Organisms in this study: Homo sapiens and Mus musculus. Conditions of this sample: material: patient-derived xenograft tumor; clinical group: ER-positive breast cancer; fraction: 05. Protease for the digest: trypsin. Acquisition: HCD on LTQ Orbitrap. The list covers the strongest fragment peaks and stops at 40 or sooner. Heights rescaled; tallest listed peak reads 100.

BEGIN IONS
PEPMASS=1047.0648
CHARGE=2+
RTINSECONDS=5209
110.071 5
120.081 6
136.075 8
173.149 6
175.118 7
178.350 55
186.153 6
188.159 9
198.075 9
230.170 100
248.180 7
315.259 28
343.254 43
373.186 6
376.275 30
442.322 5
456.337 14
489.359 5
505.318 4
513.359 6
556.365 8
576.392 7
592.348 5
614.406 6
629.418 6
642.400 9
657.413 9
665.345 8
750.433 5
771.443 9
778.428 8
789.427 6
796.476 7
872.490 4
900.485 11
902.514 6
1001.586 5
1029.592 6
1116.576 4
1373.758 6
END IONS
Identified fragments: 120.081 [immonium F], 136.075 [immonium Y], 230.170 [intact tag], 315.259 [a1], 343.254 [b1], 376.275 [y1], 456.337 [b2], 489.359 [y2], 513.359 [b3], 576.392 [y3], 614.406 [a4], 642.400 [b4], 771.443 [b5], 796.476 [y5], 872.490 [a6], 900.485 [b6], 1116.576 [b8-H2O]
Candidate sequences:
1. (tmt)-LLGEEEFSYGYSLK(tmt) (prob. 99%)
Molecular formula: C92[13C]8H151N17[15N]2O29 | Calculated mass: 2092.1134 Da | Explained intensity: 60% | Backbone bonds with an ion: 10 of 13 | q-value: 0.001 | Order not shown by the fragments: F7-Y9, G10-Y11